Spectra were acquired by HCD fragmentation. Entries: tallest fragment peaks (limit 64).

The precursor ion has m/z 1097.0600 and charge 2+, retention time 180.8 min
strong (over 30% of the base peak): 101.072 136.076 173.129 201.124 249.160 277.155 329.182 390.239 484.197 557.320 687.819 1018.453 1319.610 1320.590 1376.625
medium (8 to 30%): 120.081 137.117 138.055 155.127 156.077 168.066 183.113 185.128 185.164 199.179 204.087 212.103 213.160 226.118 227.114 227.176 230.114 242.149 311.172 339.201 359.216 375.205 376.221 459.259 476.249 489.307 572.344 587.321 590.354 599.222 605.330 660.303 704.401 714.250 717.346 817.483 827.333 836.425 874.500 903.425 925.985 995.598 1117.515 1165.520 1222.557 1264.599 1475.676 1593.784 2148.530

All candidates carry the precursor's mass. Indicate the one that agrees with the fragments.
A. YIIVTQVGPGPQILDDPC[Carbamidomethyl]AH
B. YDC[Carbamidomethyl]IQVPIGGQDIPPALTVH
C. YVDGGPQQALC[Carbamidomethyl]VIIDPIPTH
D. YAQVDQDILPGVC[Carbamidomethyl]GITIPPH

Option A, YIIVTQVGPGPQILDDPC[Carbamidomethyl]AH. Matches among the b and y ions: 18 for A, 1 for B, 1 for C and 1 for D.

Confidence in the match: 0.99
Fragment annotation: 277.155 -> b2, 329.182 -> int VTQ, 1376.625 -> y13, 484.197 -> y4, 173.129 -> int VT-CO, 390.239 -> b3, 201.124 -> int VT, 101.072 -> imm. Q, 1319.610 -> y12, 136.076 -> imm. Y, 249.160 -> a2, 827.333 -> y7, 1475.676 -> y14, 156.077 -> y1, 489.307 -> b4, 599.222 -> y5, 817.483 -> b7, 230.114 -> int TQ, 714.250 -> y6, 1222.557 -> y11, 660.303 -> y12++, 311.172 -> int VGPG, 213.160 -> int IV, 212.103 -> int GPG, 572.344 -> b5-H2O, 1165.520 -> y10, 199.179 -> int II-CO, 339.201 -> int PQI, 590.354 -> b5, 874.500 -> b8, 227.114 -> y2, 227.176 -> int II, 226.118 -> int PQ, 183.113 -> int VT-H2O, 185.164 -> int IV-CO, 242.149 -> int QI